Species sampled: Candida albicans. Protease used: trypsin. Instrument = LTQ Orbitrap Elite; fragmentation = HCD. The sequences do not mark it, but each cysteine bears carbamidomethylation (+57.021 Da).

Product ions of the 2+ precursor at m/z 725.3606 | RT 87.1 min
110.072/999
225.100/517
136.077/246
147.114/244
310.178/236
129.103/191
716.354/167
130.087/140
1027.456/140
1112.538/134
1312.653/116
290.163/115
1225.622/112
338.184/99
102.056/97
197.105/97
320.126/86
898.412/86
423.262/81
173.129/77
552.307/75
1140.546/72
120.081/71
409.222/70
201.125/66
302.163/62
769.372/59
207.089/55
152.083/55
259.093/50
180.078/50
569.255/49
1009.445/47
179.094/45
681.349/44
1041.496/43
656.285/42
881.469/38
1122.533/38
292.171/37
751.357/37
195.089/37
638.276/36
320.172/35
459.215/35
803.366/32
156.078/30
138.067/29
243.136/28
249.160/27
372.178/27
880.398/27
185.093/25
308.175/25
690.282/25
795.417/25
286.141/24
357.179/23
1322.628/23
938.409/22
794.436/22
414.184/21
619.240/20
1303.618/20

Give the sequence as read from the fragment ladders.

Precursor: m/z 725.3606; charge: 2+; neutral mass: 1448.707 Da.

The y series is read from the C-terminus and starts from water plus a proton (19.018):
y1 147.114: +128.096 = K
y2 310.178: +163.064 = Y
y3 423.262: +113.084 = L/I
y4 552.307: +129.045 = E
y5 681.349: +129.042 = E
y6 794.436: +113.087 = L/I
y7 881.469: +87.033 = S
y8 1041.496: +160.027 = C(+57.02)
y9 1112.538: +71.042 = A
y10 1225.622: +113.084 = L/I
y11 1312.653: +87.031 = S
The whole peptide (MH+) lies 137.06 above the last y ion, matching H

b series | from N-terminus | start H+ (1.007):
b2 225.100: +224.093 = a gap that may be H + S (this step gives no order)
b3 338.184: +113.084 = L/I
b4 409.222: +71.038 = A
b5 569.255: +160.033 = C(+57.02)
b6 656.285: +87.030 = S
b7 769.372: +113.087 = L/I
b8 898.412: +129.040 = E
b9 1027.456: +129.044 = E
b10 1140.546: +113.090 = L/I
Going from the last b ion to the whole peptide (MH+ minus water): 291.16 = a gap that may be K + Y (this step gives no order)

The peptide matched here is HSIACSLEELYK; its mass is calculated as 1448.697 Da. The masses do not tell L from I, so that choice is not read from the ladders.

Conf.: 0.99
Annotated peaks: 102.056 -> E immonium, 110.072 -> H immonium, 129.103 -> y1-H2O, 130.087 -> y1-NH3, 136.077 -> Y immonium, 147.114 -> y1, 173.129 -> int SI-CO, 197.105 -> a2, 201.125 -> int SI, 207.089 -> b2-H2O, 225.100 -> b2, 243.136 -> int LE, 259.093 -> int EE, 310.178 -> y2, 320.172 -> b3-H2O, 338.184 -> b3, 372.178 -> int LEE, 409.222 -> b4, 423.262 -> y3, 552.307 -> y4, 569.255 -> b5, 638.276 -> b6-H2O, 656.285 -> b6, 681.349 -> y5, 716.354 -> parent-H2O++, 751.357 -> b7-H2O, 769.372 -> b7, 794.436 -> y6, 880.398 -> b8-H2O, 881.469 -> y7, 898.412 -> b8, 1009.445 -> b9-H2O, 1027.456 -> b9, 1041.496 -> y8, 1112.538 -> y9, 1122.533 -> b10-H2O, 1140.546 -> b10, 1225.622 -> y10, 1312.653 -> y11